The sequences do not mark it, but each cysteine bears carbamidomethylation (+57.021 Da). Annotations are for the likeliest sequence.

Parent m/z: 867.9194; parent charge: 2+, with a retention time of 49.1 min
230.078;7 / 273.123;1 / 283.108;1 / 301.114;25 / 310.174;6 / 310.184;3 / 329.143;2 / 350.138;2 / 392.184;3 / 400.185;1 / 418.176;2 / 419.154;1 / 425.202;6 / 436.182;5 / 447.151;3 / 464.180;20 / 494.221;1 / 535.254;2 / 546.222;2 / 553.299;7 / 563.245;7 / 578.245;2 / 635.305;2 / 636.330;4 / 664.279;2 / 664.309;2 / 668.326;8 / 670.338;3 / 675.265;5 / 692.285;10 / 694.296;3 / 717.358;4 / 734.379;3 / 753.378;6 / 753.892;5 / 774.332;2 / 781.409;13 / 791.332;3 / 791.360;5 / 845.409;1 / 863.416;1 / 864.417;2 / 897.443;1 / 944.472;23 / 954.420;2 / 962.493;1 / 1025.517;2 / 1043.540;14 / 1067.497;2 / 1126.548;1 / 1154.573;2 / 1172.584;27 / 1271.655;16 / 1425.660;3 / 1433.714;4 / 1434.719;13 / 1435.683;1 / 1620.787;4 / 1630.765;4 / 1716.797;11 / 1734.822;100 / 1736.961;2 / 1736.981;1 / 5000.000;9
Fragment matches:
- 230.078: b2
- 273.123: a3
- 283.108: b3-H2O
- 301.114: b3
- 310.174: y2
- 392.184: internal YVE
- 425.202: y3
- 436.182: a4
- 447.151: b4-NH3
- 464.180: b4
- 535.254: a5
- 546.222: b5-NH3
- 553.299: y4
- 563.245: b5
- 636.330: y10 2+
- 668.326: y5
- 675.265: b6-NH3
- 692.285: b6
- 753.378: y12 2+
- 774.332: b7-NH3
- 781.409: y6
- 791.360: b7
- 944.472: y7
- 954.420: b8
- 1025.517: y8-H2O
- 1043.540: y8
- 1067.497: b9
- 1154.573: y9-H2O
- 1172.584: y9
- 1271.655: y10
- 1425.660: b12
- 1434.719: y11
- 1620.787: y13
- 1734.822: p
Putative IDs:
1) NDAYVEVYLDKDYK	99%
PTMs: none; Molecular formula: C79H115N17O27; Precursor error: +5.4 ppm; Backbone bonds with an ion: 12 of 13; Precursor neutral mass: 1733.824 Da

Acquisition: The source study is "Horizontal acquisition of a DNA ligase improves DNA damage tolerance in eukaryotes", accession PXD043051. The sample is from Adineta vaga. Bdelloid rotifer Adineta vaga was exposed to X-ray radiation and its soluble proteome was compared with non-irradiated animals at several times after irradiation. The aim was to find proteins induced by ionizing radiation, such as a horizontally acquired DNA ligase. Recorded for this sample: material: whole animal soluble protein extract. Digestion was done with trypsin. Measured on timsTOF Pro.